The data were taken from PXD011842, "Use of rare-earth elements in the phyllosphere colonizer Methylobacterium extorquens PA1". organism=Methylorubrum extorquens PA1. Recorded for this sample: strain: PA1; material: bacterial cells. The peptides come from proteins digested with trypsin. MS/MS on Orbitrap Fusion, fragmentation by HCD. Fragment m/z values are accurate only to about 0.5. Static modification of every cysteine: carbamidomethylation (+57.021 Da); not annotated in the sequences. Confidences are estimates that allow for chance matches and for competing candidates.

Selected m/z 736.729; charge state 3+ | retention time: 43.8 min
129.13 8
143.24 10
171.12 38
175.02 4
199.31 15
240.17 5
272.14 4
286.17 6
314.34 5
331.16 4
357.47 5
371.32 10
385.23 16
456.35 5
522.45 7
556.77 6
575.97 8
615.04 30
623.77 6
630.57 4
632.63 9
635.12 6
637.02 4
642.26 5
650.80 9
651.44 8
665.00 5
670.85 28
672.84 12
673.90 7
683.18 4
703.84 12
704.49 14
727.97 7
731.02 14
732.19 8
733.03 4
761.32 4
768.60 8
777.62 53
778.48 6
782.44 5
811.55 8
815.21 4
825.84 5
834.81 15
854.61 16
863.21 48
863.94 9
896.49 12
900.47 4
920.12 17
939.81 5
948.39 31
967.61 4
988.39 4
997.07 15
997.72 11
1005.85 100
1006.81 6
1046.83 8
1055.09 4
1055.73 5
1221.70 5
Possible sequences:
* VVDGLGNPIDGKGPIQSTERR - 99%
Formula: C93H158N30O32
Explained intensity: 59%
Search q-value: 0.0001
From protein: ATP synthase subunit alpha (atpA, A9W2R3)
Protein positions: 107-127
Species: Methylorubrum extorquens
Fragment assignments:
129.13 8 ?
143.24 10 ?
171.12 38 a2+
175.02 4 y1+
199.31 15 b2+
240.17 5 ?
272.14 4 ?
286.17 6 a3+
314.34 5 ?
331.16 4 y2+
357.47 5 ?
371.32 10 b4+
385.23 16 ?
456.35 5 ?
522.45 7 y9++
556.77 6 ?
575.97 8 ?
615.04 30 y11++
623.77 6 ?
630.57 4 ?
632.63 9 y18+++
635.12 6 ?
637.02 4 ?
642.26 5 ?
650.80 9 ?
651.44 8 b14-H2O++
665.00 5 ?
670.85 28 y19+++
672.84 12 y12++ or b20-H2O+++
673.90 7 ?
683.18 4 ?
703.84 12 y20+++
704.49 14 ?
727.97 7 ?
731.02 14 parent-H2O+++
732.19 8 ?
733.03 4 ?
761.32 4 ?
768.60 8 ?
777.62 53 y14++
778.48 6 ?
782.44 5 ?
811.55 8 ?
815.21 4 ?
825.84 5 ?
834.81 15 y15++
854.61 16 ?
863.21 48 y16++
863.94 9 ?
896.49 12 ?
900.47 4 ?
920.12 17 ?
939.81 5 ?
948.39 31 y18++
967.61 4 ?
988.39 4 ?
997.07 15 ?
997.72 11 ?
1005.85 100 y19++
1006.81 6 ?
1046.83 8 ?
1055.09 4 y20++
1055.73 5 ?
1221.70 5 ?